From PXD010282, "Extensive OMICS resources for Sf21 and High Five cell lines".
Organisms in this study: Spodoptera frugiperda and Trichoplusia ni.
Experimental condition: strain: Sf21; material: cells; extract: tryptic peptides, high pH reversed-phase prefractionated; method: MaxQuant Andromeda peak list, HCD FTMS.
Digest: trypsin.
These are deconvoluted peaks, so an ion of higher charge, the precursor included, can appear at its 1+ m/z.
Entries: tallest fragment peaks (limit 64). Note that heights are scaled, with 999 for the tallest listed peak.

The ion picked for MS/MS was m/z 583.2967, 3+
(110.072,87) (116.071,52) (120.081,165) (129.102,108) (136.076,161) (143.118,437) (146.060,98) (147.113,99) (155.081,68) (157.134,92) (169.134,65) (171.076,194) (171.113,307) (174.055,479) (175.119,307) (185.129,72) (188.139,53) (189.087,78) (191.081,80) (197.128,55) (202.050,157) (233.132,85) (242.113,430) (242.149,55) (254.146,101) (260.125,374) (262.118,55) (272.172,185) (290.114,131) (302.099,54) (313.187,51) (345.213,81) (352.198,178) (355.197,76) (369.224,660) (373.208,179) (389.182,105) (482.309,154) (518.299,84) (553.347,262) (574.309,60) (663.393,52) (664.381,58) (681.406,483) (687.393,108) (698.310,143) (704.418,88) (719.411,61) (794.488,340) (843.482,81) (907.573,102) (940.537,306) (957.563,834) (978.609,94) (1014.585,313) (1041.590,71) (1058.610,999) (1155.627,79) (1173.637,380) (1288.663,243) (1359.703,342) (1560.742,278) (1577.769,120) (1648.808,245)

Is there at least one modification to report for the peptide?
Yes. What should be reported: dioxidation on W3.

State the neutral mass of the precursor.
The value is 1746.868 Da, the product of (m/z − 1.00728) and 3.

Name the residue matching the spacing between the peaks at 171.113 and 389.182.
With a residue mass of 218.069, tryptophan (W) with dioxidation matches the gap of 218.069.

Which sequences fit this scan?
VAW[+31.9898]ADDTPGVLYRPR, probability 90%

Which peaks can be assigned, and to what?
- y1, 175.119
- y2, 272.172
- y5, 704.418
- y8, 957.563
- y9, 1058.610
- y10, 1173.637
- y11, 1288.663
- y12, 1359.703
- y13, 1577.769
- y14, 1648.808
- b2, 171.113
- b3, 389.182
- y4-NH3, 574.309
- y5-NH3, 687.393
- y7-NH3, 843.482
- y8-NH3, 940.537
- y9-NH3, 1041.590
- y10-H2O, 1155.627
- y13-NH3, 1560.742
- a2, 143.118
- PG internal, 155.081
- AW[+31.9898]-CO internal, 262.118
- AW[+31.9898] internal, 290.114
- ADD internal, 302.099
- TPGV internal, 355.197
- Imm-Y, 136.076

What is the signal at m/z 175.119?
That's y1 at m/z 175.119, in other words the last residue (R), charge 1+.

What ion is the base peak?
You are looking at y9 at m/z 1058.610, which corresponds to the last 9 residues (TPGVLYRPR), charge 1+.

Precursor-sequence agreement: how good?
Calculated m/z: 583.2969; error: -0.4 ppm.